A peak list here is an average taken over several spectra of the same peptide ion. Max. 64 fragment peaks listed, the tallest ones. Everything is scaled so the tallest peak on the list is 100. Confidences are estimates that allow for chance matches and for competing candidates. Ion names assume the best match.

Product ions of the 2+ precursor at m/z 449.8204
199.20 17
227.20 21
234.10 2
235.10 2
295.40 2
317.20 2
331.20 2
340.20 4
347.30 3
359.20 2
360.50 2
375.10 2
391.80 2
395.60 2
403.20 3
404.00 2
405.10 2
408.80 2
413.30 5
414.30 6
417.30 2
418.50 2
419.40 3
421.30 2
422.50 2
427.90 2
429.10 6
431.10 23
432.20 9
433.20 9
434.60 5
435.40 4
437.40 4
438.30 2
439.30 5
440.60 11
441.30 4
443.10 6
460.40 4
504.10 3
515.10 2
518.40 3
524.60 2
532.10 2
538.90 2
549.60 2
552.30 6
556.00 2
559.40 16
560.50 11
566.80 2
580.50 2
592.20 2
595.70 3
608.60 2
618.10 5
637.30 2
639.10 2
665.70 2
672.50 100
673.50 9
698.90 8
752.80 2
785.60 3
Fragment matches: 347.30 [y3 +ISK]; 460.40 [y4 +L]; 559.40 [y5 +V]; 672.50 [y6 +L]; 785.60 [y7 +L]; 227.20 [b2 +LL]; 340.20 [b3 +L]; 439.30 [b4 +V]; 199.20 [a2]; 440.60 [parent-H2O 2+]; 673.50 [y6 iso1]
Candidate: LLLVLISK, 99%
Mods: none; Chemical formula: C44H83N9O10; Calculated monoisotopic mass: 897.6263 Da; From protein: Ubp5-interacting protein ftp105 (ftp105, O13776)

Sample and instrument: The analysed material came from Schizosaccharomyces pombe. Fragmentation method: CID. MS2 resolution: low (0.5 m/z tolerance).